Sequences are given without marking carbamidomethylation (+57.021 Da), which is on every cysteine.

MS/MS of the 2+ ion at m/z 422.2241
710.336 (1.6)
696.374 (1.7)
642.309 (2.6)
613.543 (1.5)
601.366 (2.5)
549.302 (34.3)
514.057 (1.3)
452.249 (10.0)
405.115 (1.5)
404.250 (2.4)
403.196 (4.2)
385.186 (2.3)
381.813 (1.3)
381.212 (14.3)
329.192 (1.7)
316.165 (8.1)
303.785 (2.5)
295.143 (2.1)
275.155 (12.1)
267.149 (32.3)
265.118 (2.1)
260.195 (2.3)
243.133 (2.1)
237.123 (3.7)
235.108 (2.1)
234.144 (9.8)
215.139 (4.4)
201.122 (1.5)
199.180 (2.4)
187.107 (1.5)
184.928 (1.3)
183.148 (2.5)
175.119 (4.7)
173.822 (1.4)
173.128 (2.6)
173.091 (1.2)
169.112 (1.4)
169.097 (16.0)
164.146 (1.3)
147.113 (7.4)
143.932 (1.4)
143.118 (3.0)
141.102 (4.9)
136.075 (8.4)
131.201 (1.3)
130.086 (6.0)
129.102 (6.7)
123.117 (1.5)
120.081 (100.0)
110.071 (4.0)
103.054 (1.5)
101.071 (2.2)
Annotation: 120.081 imm F | 129.102 y1-H2O | 130.086 y1-NH3 | 141.102 internal PA-CO | 147.113 y1 | 169.097 internal PA | 234.144 y2 | 235.108 internal FS | 267.149 a2 | 275.155 y5^2+ | 295.143 b2 | 316.165 internal FPA | 381.212 y3 | 403.196 internal PAFS | 452.249 y4 | 549.302 y5 | 696.374 y6
What it could be:
1. FFPAFSK | 0.99
Formula: C44H58N8O9
Monoisotopic mass: 842.4327 Da
Precursor error: +1.2 ppm
Bond coverage: 6 of 6
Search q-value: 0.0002
Precursor neutral mass: 842.434 Da
Residues whose order the peaks leave open: none

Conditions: The analysed material came from Actinia fragacea. Recorded for this sample: material: nematocysts; extract: SDT buffer protein extract, trypsin digest. The peptides come from proteins digested with trypsin. What were the spectra measured on? Q Exactive HF.